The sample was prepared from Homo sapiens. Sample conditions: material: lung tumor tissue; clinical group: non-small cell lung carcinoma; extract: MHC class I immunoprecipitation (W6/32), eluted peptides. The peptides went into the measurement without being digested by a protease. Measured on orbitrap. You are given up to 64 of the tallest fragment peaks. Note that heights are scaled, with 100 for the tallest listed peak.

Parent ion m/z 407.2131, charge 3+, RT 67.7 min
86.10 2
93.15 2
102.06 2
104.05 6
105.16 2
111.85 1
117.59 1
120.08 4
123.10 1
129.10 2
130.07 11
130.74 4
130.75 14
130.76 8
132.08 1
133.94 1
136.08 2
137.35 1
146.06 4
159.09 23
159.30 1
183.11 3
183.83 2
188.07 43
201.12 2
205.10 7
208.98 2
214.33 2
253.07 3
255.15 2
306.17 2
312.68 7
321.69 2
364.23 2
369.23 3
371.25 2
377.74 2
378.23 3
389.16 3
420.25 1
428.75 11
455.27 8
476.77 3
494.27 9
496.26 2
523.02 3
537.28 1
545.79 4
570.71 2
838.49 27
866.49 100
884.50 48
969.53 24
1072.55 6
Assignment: EVTRRIEMW [0.99]
Theoretical neutral mass: 1218.6179 Da
Error: -0.4 ppm
Share of listed intensity explained: 49%
Bond coverage: 6 of 8
Protein match: Kinesin-like protein KIF13A (KIF13A, Q9H1H9)
Species: Homo sapiens
Measured neutral mass: 1218.617 Da
Peak identities:
* 86.10 = imm. L/I
* 102.06 = a1+
* 104.05 = imm. M
* 159.09 = imm. W
* 201.12 = a2+
* 205.10 = y1+
* 312.68 = b5-H2O++
* 321.69 = b5++
* 369.23 = b6-H2O++
* 378.23 = b6++
* 496.26 = y7++
* 537.28 = y8-NH3++
* 545.79 = y8++
* 866.49 = b7-H2O+
* 884.50 = b7+